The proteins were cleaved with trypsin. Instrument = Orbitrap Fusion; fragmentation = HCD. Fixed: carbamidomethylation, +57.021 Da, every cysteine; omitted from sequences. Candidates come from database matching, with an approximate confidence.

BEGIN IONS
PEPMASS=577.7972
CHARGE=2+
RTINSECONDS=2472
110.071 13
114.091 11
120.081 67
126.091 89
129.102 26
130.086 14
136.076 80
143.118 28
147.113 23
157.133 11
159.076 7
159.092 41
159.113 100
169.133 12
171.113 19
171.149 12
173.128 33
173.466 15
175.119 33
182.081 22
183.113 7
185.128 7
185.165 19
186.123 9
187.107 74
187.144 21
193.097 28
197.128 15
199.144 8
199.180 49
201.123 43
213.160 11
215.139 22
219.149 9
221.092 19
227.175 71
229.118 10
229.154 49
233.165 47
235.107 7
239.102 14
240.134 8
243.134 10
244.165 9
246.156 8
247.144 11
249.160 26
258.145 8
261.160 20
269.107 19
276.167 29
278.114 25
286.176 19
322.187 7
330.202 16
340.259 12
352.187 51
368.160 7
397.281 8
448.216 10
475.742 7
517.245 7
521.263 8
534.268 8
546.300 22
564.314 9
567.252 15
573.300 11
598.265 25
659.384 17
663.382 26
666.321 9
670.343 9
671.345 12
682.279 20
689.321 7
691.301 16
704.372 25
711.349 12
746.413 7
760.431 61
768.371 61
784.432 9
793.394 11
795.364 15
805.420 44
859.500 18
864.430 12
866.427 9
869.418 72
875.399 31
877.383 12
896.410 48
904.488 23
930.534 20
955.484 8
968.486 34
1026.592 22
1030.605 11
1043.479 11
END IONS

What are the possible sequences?
SVVTGIEM(+15.99)FR
Confidence: 0.99

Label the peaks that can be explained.
a(2) = 159.113 | b(2) = 187.107 | y(7) = 869.418 | imm(F) = 120.081 | y(6) = 768.371 | y(7)-CH4SO = 805.420 | y(8) = 968.486 | y(1) = 175.119 | y(4) = 598.265 | y(6)-CH4SO = 704.372 | y(8)-CH4SO = 904.488 | b(3) = 286.176 | y(5) = 711.349 | int VTG = 258.145 | int VTG-H2O = 240.134 | y(4)-CH4SO = 534.268 | y(8)-H2O++ = 475.742 | y(2) = 322.187

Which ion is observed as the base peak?
The signal at m/z 159.113 corresponds to a(2), namely the first 2 residues (SV), charge 1+, minus CO.

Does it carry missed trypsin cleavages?
No, none.

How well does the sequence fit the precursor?
The error is -0.3 ppm, given a calculated m/z of 577.7973.